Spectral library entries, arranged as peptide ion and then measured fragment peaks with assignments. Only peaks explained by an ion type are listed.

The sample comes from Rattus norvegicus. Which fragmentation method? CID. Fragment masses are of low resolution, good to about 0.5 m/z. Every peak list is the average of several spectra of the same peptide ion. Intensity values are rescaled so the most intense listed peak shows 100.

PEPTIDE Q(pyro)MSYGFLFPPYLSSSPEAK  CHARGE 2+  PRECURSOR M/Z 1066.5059
697.20	6	b_6
705.40	3	y_7
810.20	17	b_7
818.40	5	y_8
957.20	60	b_8
958.30	3	b_8 iso1
1157.60	2	y_11-H2O
1175.50	100	y_11
1176.60	5	y_11 iso1
1314.40	4	b_11
1315.40	1	b_11 iso1
1322.60	15	y_12
1323.60	1	y_12 iso1
1435.70	3	y_13
Chance of being right: 0.99

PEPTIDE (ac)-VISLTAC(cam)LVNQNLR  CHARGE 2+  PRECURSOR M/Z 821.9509
288.20	8	y_2
385.30	3	y_3-NH3
402.30	31	y_3
403.30	5	y_3 iso1
512.30	3	y_4-H2O
513.30	5	y_4-NH3
530.30	30	y_4
531.40	6	y_4 iso1
627.40	26	b_6
644.40	100	y_5
645.40	27	y_5 iso1
695.10	4	y_12^2
726.40	5	y_6-NH3
743.50	24	y_6
744.50	7	y_6 iso1
751.60	10	y_13^2
856.50	9	y_7
857.60	4	y_7 iso1
999.70	13	b_9
1016.50	21	y_8
1017.50	10	y_8 iso1
1087.50	8	y_9
1088.50	4	y_9 iso1
1171.60	3	y_10-NH3
1188.60	9	y_10
1189.60	5	y_10 iso1
Chance of being right: 0.99

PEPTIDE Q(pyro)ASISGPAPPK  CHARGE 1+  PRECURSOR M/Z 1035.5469
323.20	18	y_3-H2O
341.20	100	y_3
452.20	3	b_5-H2O
509.20	19	b_6-H2O or y_5
566.30	23	y_6
567.40	5	y_6 iso1
606.30	5	b_7-H2O
607.30	1	b_7-H2O iso1
624.30	8	b_7
625.30	2	b_7 iso1
653.40	29	y_7
654.40	7	y_7 iso1
677.30	16	b_8-H2O
678.40	4	b_8-H2O iso1
695.30	8	b_8
696.30	2	b_8 iso1
766.40	7	y_8
767.40	2	y_8 iso1
853.40	10	y_9
854.50	3	y_9 iso1
1017.50	30	parent-H2O
Chance of being right: 0.99